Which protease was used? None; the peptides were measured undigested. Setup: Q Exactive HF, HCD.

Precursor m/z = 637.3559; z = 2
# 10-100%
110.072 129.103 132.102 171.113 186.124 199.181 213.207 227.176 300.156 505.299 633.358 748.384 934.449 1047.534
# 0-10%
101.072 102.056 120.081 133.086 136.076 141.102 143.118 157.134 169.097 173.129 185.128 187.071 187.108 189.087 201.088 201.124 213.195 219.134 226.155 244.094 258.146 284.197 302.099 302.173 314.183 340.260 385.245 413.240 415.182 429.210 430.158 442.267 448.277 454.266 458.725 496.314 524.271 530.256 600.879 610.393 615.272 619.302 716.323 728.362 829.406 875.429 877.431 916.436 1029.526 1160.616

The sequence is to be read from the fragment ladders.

The neutral mass calculated from the precursor m/z 637.3559 and charge 2+ is 1272.697 Da.

y ladder, starting at 19.018 for water plus a proton, read from the C-terminus:
y1 132.102: +113.084 = L/I
y2 219.134: +87.032 = S
y4 448.277: +229.143 = a gap, perhaps K + T
y5 505.299: +57.022 = G
y 633.358: +128.059 = a gap, perhaps Q, or A + G
y 748.384: +115.026 = D
y 877.431: +129.047 = E
y 934.449: +57.018 = G
y 1047.534: +113.085 = L/I
y 1160.616: +113.082 = L/I
From the last y ion up to MH+: 113.09 = L/I

Beginning at a proton (1.007), read the b ions from the N-terminus:
b2 227.176: +226.169 = maybe L/I + L/I
b3 340.260: +113.084 = L/I

Sequence with mass gaps: LLLGED[gap 128.059]G[gap 229.143]SL. Any L could be I.

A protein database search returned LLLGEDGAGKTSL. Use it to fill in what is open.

GA accounts for the 128.059 gap (calc. 128.059).
KT accounts for the 229.143 gap (calc. 229.143).
The peptide's calculated mass is 1272.693 Da.

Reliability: almost certain
Fragment ions: Imm-E at 102.056; y_1+ at 132.102; int. LG-CO at 143.118; int. LG at 171.113; int. GK at 186.124; int. GE at 187.071; int. TS at 189.087; a_2+ at 199.181; y_2-H2O+ at 201.124; y_2+ at 219.134; b_2+ at 227.176; int. DGA at 244.094; int. LLG at 284.197; int. LGE at 300.156; int. GED at 302.099; y_3-H2O+ at 302.173; int. GAGK at 314.183; b_3+ at 340.260; int. LLGE at 413.240; int. LGED at 415.182; y_4+ at 448.277; y_10-H2O++ at 458.725; y_5+ at 505.299; y_11++ at 524.271; y_7+ at 633.358; y_8+ at 748.384; y_9+ at 877.431; y_10-H2O+ at 916.436; y_10+ at 934.449; y_11-H2O+ at 1029.526; y_11+ at 1047.534; y_12+ at 1160.616